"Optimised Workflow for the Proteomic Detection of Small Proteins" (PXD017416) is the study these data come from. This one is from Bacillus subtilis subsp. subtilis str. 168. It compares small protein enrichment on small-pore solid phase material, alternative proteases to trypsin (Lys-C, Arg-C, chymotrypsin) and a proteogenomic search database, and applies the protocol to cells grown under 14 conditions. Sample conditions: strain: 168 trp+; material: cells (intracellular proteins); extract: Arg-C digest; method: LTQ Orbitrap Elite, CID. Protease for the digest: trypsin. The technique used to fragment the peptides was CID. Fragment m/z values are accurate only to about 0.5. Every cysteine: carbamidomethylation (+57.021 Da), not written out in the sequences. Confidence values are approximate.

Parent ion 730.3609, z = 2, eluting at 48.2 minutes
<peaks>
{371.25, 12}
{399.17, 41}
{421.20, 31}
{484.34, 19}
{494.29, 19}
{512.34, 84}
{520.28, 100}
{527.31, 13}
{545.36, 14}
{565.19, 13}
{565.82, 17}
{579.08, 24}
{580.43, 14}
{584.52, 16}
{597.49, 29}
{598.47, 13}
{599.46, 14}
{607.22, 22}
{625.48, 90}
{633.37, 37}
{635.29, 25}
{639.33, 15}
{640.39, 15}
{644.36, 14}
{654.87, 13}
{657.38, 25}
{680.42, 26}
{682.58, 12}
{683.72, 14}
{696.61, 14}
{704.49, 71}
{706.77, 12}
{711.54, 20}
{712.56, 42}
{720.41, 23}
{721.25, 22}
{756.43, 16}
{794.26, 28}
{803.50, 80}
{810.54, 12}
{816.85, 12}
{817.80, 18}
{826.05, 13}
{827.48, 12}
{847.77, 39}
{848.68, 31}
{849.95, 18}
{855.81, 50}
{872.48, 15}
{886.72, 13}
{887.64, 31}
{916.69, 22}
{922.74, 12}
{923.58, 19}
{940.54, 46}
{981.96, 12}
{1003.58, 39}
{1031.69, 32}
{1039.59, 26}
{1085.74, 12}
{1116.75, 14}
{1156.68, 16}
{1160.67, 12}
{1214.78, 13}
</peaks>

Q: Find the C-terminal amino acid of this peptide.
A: Arginine, R.

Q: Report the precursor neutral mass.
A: That works out to 1458.707 Da: (m/z − 1.00728) × 2.

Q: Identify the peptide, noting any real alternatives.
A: GAGNEDIVAIVMDR
Reliability: 99%
Close rivals: none in contention

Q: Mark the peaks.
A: y3 (421.20), y4 (520.28), b6-NH3 (527.31), y5 (633.37), b7-H2O (639.33), b7 (657.38), y6 (704.49), b8 (756.43), y7 (803.50), b9 (827.48), y8 (916.69), b10-NH3 (923.58), b10 (940.54), y9 (1031.69), b11 (1039.59), y10 (1160.67)

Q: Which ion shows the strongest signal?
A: m/z 520.28, ion y4, the last 4 residues (VMDR), charge 1+.

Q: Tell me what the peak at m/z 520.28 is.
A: The signal at m/z 520.28 is annotated y4: the last 4 residues (VMDR), charge 1+.

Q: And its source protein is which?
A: Surfactin synthase subunit 2 (srfAB, Q04747), residues 1542 to 1555.

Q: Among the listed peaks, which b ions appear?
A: b7, b8, b9, b10 and b11.